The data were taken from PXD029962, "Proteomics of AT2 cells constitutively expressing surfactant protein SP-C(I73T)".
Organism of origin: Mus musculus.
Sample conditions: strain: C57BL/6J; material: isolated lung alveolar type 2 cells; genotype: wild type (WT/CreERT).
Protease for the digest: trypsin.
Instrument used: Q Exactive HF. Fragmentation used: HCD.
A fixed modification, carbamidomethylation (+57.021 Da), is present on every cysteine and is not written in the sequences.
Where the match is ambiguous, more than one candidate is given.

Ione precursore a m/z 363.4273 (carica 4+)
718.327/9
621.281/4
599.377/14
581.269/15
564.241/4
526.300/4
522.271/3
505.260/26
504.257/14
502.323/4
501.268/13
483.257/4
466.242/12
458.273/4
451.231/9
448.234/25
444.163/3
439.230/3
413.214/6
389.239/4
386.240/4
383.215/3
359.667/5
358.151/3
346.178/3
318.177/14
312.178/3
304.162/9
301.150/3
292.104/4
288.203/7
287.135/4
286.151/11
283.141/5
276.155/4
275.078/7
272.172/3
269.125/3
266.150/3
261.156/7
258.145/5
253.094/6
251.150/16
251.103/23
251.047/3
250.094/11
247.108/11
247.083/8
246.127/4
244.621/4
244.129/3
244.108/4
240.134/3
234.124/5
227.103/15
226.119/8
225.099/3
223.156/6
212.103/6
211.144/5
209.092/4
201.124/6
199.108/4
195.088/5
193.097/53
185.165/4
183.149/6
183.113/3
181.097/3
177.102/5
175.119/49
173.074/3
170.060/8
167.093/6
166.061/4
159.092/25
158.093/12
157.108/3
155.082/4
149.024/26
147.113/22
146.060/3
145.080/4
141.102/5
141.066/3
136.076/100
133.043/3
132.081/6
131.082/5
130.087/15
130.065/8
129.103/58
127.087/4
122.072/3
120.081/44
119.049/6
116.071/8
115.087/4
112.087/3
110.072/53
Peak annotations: y1 +R at 175.12, y3 +YQ at 466.24, y4 +D at 581.27, y5 +H at 718.33, y5²⁺ at 359.67, y1-H2O at 157.11, y1-NH3 at 158.09, y2-NH3 at 286.15, y3-H2O at 448.23, y4-NH3 at 564.24, b3-H2O at 292.10, imm H at 110.07, imm R-NH3 at 112.09, imm Y at 136.08
Assignment: DGHPNVLHDYQR
Chance of being right: 0.90
Mods: none
Calculated mass: 1449.6749 Da
Precursor error: +3.6 ppm
Explained intensity: 30%
Bonds covered: 4 of 11
Organism: Mus musculus
Stretches of unproven order: D1-L7, Y10-Q11